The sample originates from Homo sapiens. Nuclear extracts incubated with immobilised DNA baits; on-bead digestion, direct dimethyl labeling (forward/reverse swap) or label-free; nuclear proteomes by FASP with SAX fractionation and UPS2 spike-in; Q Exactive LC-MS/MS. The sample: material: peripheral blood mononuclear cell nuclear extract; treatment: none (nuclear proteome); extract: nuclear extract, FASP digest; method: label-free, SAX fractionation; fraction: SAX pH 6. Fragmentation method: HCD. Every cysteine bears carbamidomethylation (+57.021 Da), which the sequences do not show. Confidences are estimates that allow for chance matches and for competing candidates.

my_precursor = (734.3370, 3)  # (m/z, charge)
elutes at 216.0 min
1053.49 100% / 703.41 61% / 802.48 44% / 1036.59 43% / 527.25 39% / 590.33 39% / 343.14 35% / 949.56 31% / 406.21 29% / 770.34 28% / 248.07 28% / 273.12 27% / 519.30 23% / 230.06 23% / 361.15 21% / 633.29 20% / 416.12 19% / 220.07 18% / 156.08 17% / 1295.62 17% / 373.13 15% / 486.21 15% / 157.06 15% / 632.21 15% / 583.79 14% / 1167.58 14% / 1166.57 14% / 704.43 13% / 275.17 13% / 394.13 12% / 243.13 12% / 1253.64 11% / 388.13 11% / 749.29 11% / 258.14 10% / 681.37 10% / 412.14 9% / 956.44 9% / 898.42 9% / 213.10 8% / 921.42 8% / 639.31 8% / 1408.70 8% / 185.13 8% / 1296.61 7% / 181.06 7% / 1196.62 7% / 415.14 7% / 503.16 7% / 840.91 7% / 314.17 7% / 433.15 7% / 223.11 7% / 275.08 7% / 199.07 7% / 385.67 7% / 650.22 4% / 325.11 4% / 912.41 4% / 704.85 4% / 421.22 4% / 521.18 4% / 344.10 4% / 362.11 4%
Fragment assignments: 156.08 = y1 +H, 213.10 = y2 +G, 373.13 = y3 +C, 486.21 = y4 +L, 633.29 = y5 +F, 770.34 = y6 +H, 385.67 = y6^2, 956.44 = y8 +SV, 1053.49 = y9 +P, 527.25 = y9^2, 1166.57 = y10 +L, 583.79 = y10^2, 1295.62 = y11 +E, 1408.70 = y12 +L, 704.85 = y12^2, 840.91 = y15^2 +NSA, 248.07 = b2 +CS, 361.15 = b3 +I, 521.18 = b4 +C, 639.31 = y11-H2O^2, 912.41 = y16-NH3^2, 230.06 = b2-H2O, 343.14 = b3-H2O, 220.07 = a2, 185.13 = internal-AL, 243.13 = internal-LE, 273.12 = internal-NSA, 275.08 = internal-CN, 314.17 = internal-ALE, 344.10 = internal-CNS-H2O, 362.11 = internal-CNS, 421.22 = internal-PSVH, 433.15 = internal-CNSA, 681.37 = internal-PSVHFL, 1167.58 = y10 M+1
Shortlist: {"CSICNSALELPSVHFLCGH": "high, 99%"}
Chemical formula: C93H145N27O29S3
Monoisotopic mass: 2199.9864 Da
Error: +1.3 ppm
Matched intensity: 54%
Bonds covered: 14 of 18
Organism: Homo sapiens
Observed mass: 2199.989 Da
Stretches of unproven order: C1-S2, N5-A7, S12-V13